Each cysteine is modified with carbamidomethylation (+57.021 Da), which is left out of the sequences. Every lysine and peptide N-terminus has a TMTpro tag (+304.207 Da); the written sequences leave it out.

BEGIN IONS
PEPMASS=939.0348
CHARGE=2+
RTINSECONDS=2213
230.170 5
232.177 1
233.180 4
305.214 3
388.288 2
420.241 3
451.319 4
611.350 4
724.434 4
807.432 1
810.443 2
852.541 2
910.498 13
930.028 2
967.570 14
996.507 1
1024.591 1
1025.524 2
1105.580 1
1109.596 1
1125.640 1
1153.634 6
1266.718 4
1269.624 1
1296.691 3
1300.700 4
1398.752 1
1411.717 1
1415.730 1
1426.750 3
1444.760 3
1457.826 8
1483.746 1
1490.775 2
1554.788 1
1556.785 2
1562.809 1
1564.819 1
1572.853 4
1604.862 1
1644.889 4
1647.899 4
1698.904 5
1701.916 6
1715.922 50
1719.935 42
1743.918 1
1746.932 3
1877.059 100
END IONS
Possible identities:
- DKDGELCK: confident, 99%
Modified residues: only the fixed ones | Protein: Tripartite motif-containing protein 2 (Trim2, D3ZQG6) | Residues: 352-359 | Organism: Rattus norvegicus | Order not fixed by the main ion series: none
Identified fragments:
305.214	whole tag
420.241	b1
451.319	y1
611.350	y2
724.434	y3
852.541	b2
910.498	y5
930.028	parent-18^2+
967.570	b3
1024.591	b4
1025.524	y6
1125.640	a5
1153.634	b5
1266.718	b6
1398.752	a7
1426.750	b7
1457.826	y7
1877.059	parent

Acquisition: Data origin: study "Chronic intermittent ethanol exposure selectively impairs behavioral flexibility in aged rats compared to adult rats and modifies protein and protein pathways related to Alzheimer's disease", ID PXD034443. The sample was obtained from Rattus norvegicus. Conditions of this sample: material: hippocampus; time: aged (70 weeks old at start); tmt mix: ethanol gavage and water gavage rats; fraction: 24. Proteolysis: trypsin. Acquired on Q Exactive HF.